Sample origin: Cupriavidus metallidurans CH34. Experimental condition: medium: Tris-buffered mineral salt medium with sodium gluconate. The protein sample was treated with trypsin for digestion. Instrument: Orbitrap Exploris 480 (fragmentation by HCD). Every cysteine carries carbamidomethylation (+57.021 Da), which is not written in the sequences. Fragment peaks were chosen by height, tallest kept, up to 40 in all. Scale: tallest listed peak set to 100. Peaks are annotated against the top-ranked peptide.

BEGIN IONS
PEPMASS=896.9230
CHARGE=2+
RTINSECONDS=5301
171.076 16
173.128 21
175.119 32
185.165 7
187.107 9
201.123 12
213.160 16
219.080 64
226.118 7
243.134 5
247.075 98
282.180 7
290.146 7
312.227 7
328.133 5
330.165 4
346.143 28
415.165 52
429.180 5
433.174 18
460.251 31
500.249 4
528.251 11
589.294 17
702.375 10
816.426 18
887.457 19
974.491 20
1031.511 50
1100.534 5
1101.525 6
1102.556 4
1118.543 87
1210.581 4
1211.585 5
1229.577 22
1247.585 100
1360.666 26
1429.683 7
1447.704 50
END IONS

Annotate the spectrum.
ion	m/z
y1	175.119
y2	290.146
y4	460.251
y5	589.294
y6	702.375
y7	816.426
y8	887.457
y9	974.491
y10	1031.511
y11	1118.543
y12	1247.585
y13	1360.666
y14	1447.704
b2	247.075
b3	346.143
b4	433.174
y11-H2O	1100.534
y11-NH3	1101.525
y12-H2O	1229.577
y14-H2O	1429.683
b3-H2O	328.133
b4-H2O	415.165
b5-H2O	528.251
a2	219.080
internal SI-CO	173.128
internal VS	187.107
internal SI	201.123
internal IE	243.134
internal SIE	330.165

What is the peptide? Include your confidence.
- DMVSIESGSANIEGLDR (confident, 99%)

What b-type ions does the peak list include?
b2, b3 and b4.